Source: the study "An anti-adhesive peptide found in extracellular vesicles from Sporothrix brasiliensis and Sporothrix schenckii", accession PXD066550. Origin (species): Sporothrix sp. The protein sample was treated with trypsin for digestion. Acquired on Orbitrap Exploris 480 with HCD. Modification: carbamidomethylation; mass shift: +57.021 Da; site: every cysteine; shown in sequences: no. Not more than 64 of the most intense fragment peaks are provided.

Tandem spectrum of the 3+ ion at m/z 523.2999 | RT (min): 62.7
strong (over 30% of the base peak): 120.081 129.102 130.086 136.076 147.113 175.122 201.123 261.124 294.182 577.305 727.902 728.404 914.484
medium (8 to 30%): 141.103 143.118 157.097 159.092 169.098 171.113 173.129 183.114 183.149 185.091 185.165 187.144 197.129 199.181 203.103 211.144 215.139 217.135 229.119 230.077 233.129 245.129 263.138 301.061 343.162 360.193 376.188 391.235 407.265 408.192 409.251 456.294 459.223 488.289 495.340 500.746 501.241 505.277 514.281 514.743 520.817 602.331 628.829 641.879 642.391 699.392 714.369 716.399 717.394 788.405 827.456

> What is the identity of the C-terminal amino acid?
Arginine, i.e. R.

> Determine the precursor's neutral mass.
Take the m/z, subtract 1.00728, multiply what remains by 3, and you get 1566.878 Da.

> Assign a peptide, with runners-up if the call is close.
LGDEIEIRPGLVTR
Certainty: almost certain

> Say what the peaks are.
y1 (175.122), y6 (642.391), y8^2+ (456.294), y9^2+ (520.817), y11^2+ (641.879), y12^2+ (699.392), y13^2+ (727.902), b2 (171.113), y7-NH3^2+ (391.235), a2 (143.118), y13^2+ 13C (728.404)

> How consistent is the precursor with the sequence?
Taking 523.2983 as the calculated m/z, the error equals +3.1 ppm.

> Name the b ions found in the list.
b2.

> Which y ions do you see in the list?
y1, y6, y8, y9, y11, y12 and y13.